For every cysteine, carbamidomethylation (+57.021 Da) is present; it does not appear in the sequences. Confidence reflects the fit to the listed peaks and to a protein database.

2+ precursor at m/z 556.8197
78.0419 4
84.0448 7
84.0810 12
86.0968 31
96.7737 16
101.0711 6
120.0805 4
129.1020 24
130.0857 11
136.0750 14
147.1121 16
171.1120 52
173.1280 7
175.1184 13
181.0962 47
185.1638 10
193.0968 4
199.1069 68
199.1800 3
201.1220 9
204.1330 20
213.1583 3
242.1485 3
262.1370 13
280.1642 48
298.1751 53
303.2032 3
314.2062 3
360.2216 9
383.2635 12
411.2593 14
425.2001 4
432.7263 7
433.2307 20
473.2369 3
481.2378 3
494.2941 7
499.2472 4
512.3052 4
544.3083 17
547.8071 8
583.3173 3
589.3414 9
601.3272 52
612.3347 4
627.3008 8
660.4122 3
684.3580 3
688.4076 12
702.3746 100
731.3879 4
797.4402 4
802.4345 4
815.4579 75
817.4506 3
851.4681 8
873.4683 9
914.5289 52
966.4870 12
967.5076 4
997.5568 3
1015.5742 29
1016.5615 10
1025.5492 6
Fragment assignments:
| m/z | ion |
|---|---|
| 147.1121 | y1 |
| 204.1330 | y2 |
| 303.2032 | y3 |
| 360.2216 | y4 |
| 544.3083 | y6 |
| 601.3272 | y7 |
| 702.3746 | y8 |
| 815.4579 | y9 |
| 914.5289 | y10 |
| 1015.5742 | y11 |
| 199.1069 | b2 |
| 298.1751 | b3 |
| 411.2593 | b4 |
| 512.3052 | b5 |
| 129.1020 | y1-H2O |
| 130.0857 | y1-NH3 |
| 583.3173 | y7-H2O |
| 684.3580 | y8-H2O |
| 797.4402 | y9-H2O |
| 997.5568 | y11-H2O |
| 181.0962 | b2-H2O |
| 280.1642 | b3-H2O |
| 494.2941 | b5-H2O |
| 171.1120 | a2 |
| 383.2635 | a4 |
| 547.8071 | precursor-H2O²⁺ |
| 173.1280 | TV-CO internal |
| 185.1638 | VL-CO internal |
| 201.1220 | TV internal |
| 213.1583 | VL internal |
| 314.2062 | TVL internal |
| 84.0810 | Imm-K-NH3 |
| 86.0968 | Imm-L/I |
Proposed peptides:
1. PTVLTGPSGVGK [confident]
PTMs: none | Molecular formula: C49H85N13O16 | Theoretical neutral mass: 1111.6237 Da | Explained intensity: 78% | Backbone bonds with an ion: 10 of 11 | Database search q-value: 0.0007 | Residues whose order the peaks leave open: P7-S8

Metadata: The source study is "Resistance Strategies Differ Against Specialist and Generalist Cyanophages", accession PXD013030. The study examines how naturally resistant marine Synechococcus cyanobacteria resist infection by specialist and generalist cyanophages, and whether resistance acts outside the cell (blocking entry) or inside it (arrest during infection). Proteomics was run on cyanobacterial cultures infected with cyanophages, plus an uninfected culture. Recorded for this sample: organism: Synechococcus; treatment: cyanophage infection. Proteins were cut into peptides with trypsin. Fragmentation by HCD; spectra measured on Q Exactive.